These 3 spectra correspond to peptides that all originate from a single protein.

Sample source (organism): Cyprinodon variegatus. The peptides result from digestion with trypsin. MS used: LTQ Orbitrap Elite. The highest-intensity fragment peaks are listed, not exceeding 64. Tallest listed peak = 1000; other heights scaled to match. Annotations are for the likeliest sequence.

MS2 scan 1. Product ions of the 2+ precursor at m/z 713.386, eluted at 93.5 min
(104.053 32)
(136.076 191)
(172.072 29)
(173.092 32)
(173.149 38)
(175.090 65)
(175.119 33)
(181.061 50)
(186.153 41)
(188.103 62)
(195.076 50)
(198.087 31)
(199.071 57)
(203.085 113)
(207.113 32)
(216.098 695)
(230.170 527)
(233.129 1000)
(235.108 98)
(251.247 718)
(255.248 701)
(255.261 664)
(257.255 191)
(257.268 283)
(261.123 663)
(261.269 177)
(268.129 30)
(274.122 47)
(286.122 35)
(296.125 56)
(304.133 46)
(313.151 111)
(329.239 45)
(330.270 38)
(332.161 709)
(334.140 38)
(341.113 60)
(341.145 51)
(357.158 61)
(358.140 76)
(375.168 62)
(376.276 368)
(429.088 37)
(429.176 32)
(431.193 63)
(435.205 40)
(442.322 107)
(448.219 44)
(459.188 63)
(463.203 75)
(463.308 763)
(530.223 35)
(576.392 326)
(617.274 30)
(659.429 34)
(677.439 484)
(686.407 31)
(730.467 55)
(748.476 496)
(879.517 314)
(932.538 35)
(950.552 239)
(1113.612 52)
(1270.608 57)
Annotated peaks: 104.053 imm(M); 136.076 imm(Y); 188.103 a(2); 198.087 b(2)-H2O; 199.071 b(2)-NH3; 216.098 b(2); 230.170 cleaved tag; 274.122 AMA internal; 286.122 MAT-H2O internal; 296.125 b(3)-NH3; 304.133 MAT internal; 313.151 b(3); 332.161 PYA internal; 375.168 NPY internal; 376.276 y(1); 459.188 b(4)-NH3; 463.203 PYAM internal; 463.308 y(2); 530.223 b(5)-NH3; 576.392 y(3); 659.429 y(4)-H2O; 677.439 y(4); 730.467 y(5)-H2O; 748.476 y(5); 879.517 y(6); 932.538 y(7)-H2O; 950.552 y(7); 1113.612 y(8)
Candidate: TNPYAMATISK(tmt) (prob. 99%)

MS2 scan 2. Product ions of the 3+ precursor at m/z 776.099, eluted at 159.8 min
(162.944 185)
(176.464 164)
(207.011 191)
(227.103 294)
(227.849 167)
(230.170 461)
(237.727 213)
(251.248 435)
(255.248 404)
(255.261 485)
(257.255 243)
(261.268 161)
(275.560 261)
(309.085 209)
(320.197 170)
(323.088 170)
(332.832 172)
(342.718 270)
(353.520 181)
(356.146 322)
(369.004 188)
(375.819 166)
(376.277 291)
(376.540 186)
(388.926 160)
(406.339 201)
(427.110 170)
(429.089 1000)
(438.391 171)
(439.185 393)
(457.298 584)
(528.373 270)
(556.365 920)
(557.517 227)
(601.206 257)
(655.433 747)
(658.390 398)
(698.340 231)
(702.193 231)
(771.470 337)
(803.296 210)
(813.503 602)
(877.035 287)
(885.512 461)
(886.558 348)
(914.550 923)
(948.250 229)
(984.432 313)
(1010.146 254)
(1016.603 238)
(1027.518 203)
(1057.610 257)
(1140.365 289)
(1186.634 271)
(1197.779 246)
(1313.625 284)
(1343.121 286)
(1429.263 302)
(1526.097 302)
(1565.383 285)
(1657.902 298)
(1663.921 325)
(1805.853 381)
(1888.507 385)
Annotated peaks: 230.170 cleaved tag; 356.146 PEE internal; 457.298 b(2); 528.373 a(3); 556.365 b(3); 655.433 b(4); 658.390 y(6); 771.470 y(7); 813.503 b(6); 885.512 y(8); 886.558 a(7); 914.550 b(7); 1057.610 y(10); 1186.634 y(11)
Candidate: (tmt)-VQVVTGTPEETANILAGLER (prob. 99%)

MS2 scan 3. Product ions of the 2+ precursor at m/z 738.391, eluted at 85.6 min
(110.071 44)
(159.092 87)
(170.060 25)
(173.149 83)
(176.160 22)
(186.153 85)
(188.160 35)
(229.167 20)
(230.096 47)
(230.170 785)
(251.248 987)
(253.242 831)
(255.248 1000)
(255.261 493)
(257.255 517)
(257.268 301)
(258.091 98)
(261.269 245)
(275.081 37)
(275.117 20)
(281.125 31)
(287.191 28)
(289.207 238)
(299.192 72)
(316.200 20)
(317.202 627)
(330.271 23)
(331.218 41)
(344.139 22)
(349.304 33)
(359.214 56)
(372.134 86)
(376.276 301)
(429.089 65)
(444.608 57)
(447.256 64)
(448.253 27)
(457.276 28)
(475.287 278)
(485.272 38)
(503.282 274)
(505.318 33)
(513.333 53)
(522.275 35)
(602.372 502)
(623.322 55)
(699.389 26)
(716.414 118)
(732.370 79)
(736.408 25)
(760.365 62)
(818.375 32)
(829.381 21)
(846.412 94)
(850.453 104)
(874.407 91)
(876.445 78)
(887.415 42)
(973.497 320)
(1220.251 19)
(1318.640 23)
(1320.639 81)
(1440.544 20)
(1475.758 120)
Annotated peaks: 159.092 imm(W); 230.170 cleaved tag; 289.207 a(1); 317.202 b(1); 372.134 PC(cam)N internal; 376.276 y(1); 475.287 a(2); 485.272 b(2)-H2O; 503.282 b(2); 505.318 y(2); 602.372 y(3); 699.389 y(4)-NH3; 716.414 y(4); 732.370 a(4); 760.365 b(4); 846.412 a(5); 874.407 b(5); 876.445 y(5); 973.497 y(6)
Candidate: (tmt)-SWPC(cam)NPEK(tmt) (prob. 99%)

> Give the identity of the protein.
phosphoenolpyruvate carboxykinase (GTP) (A0A3Q2FEZ2).

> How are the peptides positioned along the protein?
VQVVTGTPEETANILAGLER (50-69), SWPCNPEK (218-225), TNPYAMATISK (352-362).

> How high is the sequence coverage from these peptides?
They account for 39 of the protein's 635 residues (6%).